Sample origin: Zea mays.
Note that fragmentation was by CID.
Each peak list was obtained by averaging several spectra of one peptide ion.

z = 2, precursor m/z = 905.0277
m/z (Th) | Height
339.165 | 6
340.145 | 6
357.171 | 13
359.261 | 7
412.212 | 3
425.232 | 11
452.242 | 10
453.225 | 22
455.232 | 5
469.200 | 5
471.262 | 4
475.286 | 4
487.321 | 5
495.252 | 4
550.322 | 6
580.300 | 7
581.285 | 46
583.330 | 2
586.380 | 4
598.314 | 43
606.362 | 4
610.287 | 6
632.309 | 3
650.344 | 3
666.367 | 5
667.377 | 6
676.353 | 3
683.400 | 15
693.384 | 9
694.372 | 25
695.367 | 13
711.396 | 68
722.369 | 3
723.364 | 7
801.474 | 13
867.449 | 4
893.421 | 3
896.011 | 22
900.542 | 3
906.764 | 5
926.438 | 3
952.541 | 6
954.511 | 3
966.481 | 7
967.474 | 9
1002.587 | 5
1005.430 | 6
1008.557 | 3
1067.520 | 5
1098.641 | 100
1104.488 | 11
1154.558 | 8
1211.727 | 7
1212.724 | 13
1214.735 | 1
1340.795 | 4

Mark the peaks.
m/z 359.261: y3
m/z 487.321: y5
m/z 586.380: y6
m/z 801.474: y8
m/z 900.542: y9
m/z 1098.641: y11
m/z 1211.727: y12
m/z 606.362: y12++
m/z 357.171: b3
m/z 598.314: b5
m/z 711.396: b6
m/z 1008.557: b9
m/z 339.165: b3-H2O
m/z 340.145: b3-NH3
m/z 452.242: b4-H2O
m/z 453.225: b4-NH3
m/z 580.300: b5-H2O
m/z 581.285: b5-NH3
m/z 693.384: b6-H2O
m/z 694.372: b6-NH3
m/z 683.400: a6
m/z 896.011: precursor-H2O++
m/z 412.212: int PTVN
m/z 695.367: b6-NH3 iso1

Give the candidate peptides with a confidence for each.
1. QLDLQIPTVNTVGALVK (0.99)

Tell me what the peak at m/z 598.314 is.
m/z 598.314, ion b5, the first 5 residues (QLDLQ), charge 1+.